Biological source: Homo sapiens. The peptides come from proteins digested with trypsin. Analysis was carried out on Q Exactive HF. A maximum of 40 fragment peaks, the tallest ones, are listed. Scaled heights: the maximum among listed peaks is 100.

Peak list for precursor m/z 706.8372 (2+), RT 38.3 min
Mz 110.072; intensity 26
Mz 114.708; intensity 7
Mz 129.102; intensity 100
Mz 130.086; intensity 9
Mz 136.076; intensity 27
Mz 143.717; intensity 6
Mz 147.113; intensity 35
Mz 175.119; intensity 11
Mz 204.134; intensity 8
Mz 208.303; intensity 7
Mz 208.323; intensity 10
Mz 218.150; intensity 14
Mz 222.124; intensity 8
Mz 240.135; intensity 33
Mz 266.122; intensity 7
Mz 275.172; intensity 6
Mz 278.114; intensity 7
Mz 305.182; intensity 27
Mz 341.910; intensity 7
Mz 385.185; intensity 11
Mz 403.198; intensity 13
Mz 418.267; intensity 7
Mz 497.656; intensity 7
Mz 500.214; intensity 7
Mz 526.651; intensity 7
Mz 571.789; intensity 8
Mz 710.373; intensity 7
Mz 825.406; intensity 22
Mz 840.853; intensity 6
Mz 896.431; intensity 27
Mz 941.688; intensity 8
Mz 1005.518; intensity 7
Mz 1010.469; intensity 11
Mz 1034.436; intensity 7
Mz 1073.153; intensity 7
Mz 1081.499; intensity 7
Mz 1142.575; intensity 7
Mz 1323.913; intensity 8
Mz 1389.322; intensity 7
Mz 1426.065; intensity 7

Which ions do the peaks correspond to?
m/z 147.113: y1
m/z 218.150: y2
m/z 305.182: y3
m/z 418.267: y4
m/z 710.373: y6
m/z 825.406: y7
m/z 896.431: y8
m/z 240.135: b2
m/z 403.198: b3
m/z 129.102: y1-H2O
m/z 130.086: y1-NH3
m/z 222.124: b2-H2O
m/z 385.185: b3-H2O
m/z 500.214: b4-NH3
m/z 278.114: internal-YN
m/z 136.076: imm. Y

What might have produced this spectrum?
#1 [Gln->pyro-Glu]-QKYNADYELSAK | very strong